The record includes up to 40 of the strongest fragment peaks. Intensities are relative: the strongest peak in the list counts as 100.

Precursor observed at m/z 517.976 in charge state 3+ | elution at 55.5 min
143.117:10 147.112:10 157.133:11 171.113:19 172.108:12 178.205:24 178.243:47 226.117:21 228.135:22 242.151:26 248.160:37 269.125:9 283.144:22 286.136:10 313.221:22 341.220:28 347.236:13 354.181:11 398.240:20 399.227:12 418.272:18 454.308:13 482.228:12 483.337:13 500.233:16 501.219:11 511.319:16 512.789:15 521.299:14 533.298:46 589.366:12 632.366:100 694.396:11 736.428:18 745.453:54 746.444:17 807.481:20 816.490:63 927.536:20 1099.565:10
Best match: LGAVLGPQAIVDAVTK (high, 99%)
Molecular formula: C70H122N18O21; Matched intensity: 69%; Cleavages seen: 13 of 15; Residues whose order the peaks leave open: L1-G2, P7-Q8
Assignments:
  147.11 y1
  248.16 y2
  347.24 y3
  418.27 y4
  533.30 y5
  632.37 y6
  745.45 y7
  816.49 y8
  521.30 y10++
  171.11 b2
  242.15 b3
  341.22 b4
  454.31 b5
  511.32 b6
  736.43 b8
  807.48 b9
  927.54 y9-NH3
  512.79 y10-NH3++
  143.12 a2
  228.14 int(GAV)
  283.14 int(GPQ)
  354.18 int(GPQA)
  399.23 int(AIVD)

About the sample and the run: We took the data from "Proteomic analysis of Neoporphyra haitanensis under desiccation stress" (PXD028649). Origin (species): Pyropia haitanensis. Recorded for this sample: material: thalli; treatment: desiccation to 5% relative water content. The proteins underwent trypsin digestion. Peptides were fragmented with HCD and the spectra were recorded on Orbitrap Fusion Lumos.